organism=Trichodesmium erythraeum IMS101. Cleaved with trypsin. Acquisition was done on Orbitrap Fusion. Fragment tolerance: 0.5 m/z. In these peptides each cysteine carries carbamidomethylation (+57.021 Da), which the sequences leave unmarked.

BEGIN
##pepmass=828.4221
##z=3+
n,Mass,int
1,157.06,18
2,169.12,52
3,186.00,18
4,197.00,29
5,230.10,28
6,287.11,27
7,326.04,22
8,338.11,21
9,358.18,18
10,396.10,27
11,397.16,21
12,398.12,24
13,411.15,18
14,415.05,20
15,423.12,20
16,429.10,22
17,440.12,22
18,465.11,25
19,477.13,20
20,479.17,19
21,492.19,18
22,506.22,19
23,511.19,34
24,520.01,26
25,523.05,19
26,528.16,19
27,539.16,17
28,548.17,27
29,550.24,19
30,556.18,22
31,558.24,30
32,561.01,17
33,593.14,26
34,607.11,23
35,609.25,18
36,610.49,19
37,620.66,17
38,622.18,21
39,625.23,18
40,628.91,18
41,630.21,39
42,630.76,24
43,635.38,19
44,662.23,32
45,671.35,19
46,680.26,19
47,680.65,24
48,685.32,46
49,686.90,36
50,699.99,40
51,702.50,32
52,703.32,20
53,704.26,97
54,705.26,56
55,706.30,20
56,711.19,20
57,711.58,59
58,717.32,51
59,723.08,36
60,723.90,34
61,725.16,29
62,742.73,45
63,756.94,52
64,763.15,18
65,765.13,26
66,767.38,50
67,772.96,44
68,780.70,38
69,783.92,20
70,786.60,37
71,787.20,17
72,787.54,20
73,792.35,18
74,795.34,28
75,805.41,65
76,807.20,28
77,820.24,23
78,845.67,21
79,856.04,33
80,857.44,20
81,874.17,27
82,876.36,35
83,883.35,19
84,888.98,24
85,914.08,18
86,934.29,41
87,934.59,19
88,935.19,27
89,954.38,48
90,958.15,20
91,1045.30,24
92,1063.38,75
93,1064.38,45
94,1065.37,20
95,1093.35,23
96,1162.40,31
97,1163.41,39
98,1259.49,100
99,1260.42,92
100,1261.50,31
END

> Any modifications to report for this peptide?
No.

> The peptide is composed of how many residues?
Its length is 23 residues.

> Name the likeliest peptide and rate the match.
ANTQLPLANTSLPVEETPTETEK (almost certain, 99%)

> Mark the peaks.
506.22 is y4, 704.26 is y6, 805.41 is y7, 934.29 is y8, 1063.38 is y9, 1162.40 is y10, 1259.49 is y11, 630.21 is y11++, 686.90 is y12++, 780.70 is y14++, 186.00 is b2, 287.11 is b3, 415.05 is b4, 528.16 is b5, 625.23 is b6, 556.18 is b11++, 398.12 is b4-NH3, 511.19 is b5-NH3, 792.35 is b8-NH3, 705.26 is y6 isotope, 1064.38 is y9 isotope, 1260.42 is y11 isotope